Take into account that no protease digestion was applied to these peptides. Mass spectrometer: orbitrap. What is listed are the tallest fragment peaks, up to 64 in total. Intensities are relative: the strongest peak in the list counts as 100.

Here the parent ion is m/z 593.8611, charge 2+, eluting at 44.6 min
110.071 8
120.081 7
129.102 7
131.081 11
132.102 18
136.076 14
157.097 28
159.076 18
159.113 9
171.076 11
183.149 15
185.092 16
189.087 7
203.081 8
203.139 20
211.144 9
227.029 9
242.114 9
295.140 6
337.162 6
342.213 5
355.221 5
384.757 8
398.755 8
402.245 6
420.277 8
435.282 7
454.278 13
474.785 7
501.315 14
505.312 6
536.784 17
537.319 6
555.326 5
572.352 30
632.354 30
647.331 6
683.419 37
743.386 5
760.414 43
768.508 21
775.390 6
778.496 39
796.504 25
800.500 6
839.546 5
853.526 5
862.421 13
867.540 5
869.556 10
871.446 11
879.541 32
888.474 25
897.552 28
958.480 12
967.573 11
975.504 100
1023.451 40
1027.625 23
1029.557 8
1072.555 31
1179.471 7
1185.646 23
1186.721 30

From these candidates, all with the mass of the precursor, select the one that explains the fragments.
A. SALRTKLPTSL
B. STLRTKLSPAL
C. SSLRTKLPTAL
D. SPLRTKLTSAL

Candidate D: SPLRTKLTSAL.

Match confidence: almost certain, 99%
Explained peaks:
y1	132.102
a2	157.097
b2	185.092
y2	203.139
b6++	342.213
b7++	398.755
b4	454.278
b5-H2O	537.319
b5	555.326
b6	683.419
a7	768.508
b7-H2O	778.496
b7	796.504
a8	869.556
b8-H2O	879.541
b8	897.552
precursor	1186.721
Likely co-fragmented peptide: LPSQQMVNRL (2+, m/z 593.32): b2 211.144, y3 402.245, y4 501.315, y5 632.354, y6 760.414, y7 888.474, y8 975.504, y9 1072.555